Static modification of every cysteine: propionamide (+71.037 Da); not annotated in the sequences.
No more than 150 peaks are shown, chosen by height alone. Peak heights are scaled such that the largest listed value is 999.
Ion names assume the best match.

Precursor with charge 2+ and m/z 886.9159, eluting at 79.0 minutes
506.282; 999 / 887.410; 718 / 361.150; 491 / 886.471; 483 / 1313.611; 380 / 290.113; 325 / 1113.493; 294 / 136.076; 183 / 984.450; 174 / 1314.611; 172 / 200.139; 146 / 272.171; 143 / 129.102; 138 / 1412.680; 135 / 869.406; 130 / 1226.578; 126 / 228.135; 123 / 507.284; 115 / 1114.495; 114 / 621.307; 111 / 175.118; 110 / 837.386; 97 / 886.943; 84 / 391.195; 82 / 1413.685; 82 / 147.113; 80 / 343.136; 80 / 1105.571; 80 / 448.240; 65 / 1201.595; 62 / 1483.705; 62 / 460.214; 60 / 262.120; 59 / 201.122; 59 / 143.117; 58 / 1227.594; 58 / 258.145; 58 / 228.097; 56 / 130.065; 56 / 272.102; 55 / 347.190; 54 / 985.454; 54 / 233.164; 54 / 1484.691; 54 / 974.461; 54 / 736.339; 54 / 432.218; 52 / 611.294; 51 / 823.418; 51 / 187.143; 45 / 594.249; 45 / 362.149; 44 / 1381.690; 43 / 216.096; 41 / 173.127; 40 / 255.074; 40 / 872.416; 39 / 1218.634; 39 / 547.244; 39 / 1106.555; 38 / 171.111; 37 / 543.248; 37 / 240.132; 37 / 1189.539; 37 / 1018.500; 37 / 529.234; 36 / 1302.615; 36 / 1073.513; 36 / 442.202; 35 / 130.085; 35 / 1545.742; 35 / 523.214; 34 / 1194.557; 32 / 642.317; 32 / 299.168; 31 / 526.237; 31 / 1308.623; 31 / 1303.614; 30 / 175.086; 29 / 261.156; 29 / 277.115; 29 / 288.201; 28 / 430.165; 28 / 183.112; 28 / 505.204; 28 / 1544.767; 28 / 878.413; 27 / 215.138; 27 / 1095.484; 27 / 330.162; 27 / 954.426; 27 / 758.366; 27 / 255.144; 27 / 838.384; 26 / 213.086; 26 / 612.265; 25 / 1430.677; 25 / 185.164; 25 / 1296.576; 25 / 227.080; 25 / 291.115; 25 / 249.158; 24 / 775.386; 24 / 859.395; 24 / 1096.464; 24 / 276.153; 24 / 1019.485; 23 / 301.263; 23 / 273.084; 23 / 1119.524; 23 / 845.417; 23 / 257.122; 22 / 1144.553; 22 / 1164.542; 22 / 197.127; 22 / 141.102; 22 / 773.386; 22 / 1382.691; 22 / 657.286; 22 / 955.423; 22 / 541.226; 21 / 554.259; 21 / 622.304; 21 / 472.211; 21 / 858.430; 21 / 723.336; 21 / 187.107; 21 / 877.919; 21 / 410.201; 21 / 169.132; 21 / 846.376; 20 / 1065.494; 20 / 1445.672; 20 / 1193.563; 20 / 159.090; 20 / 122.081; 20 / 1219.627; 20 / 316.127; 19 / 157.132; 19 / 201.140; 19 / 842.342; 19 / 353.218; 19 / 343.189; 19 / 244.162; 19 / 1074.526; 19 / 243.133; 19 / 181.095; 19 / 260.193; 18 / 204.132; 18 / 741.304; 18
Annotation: 175.118 y1 | 272.171 y2 | 506.282 y4 | 621.307 y5 | 736.339 y6 | 837.386 y7 | 984.450 y8 | 1113.493 y9 | 1226.578 y10 | 1313.611 y11 | 1412.680 y12 | 1483.705 y13 | 290.113 b2 | 361.150 b3 | 460.214 b4 | 547.244 b5 | 255.144 y2-NH3 | 1095.484 y9-H2O | 1096.464 y9-NH3 | 1296.576 y11-NH3 | 272.102 b2-H2O | 343.136 b3-H2O | 442.202 b4-H2O | 529.234 b5-H2O | 642.317 b6-H2O | 1019.485 b9-H2O | 262.120 a2 | 143.117 AV-CO internal | 171.111 AV internal | 173.127 SI-CO internal | 183.112 SI-H2O internal | 187.107 VS internal | 201.122 SI internal | 213.086 DP internal | 215.138 IE-CO internal | 240.132 AVS-H2O internal | 243.133 IE internal | 258.145 AVS internal | 159.090 immonium W | 291.115 b2 M+1 | 507.284 y4 M+1 | 838.384 y7 M+1 | 985.454 y8 M+1 | 1114.495 y9 M+1 | 1314.611 y11 M+1 | 1413.685 y12 M+1
Peptide: SW[Oxidation]AVSIEFTDDPHPR
Match probability: 75%
Other possibilities: anything else [25%]
Precursor neutral mass: 1771.817 Da

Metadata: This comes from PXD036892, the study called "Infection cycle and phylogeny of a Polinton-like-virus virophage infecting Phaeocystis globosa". The protease used was trypsin. Note that fragmentation was by HCD.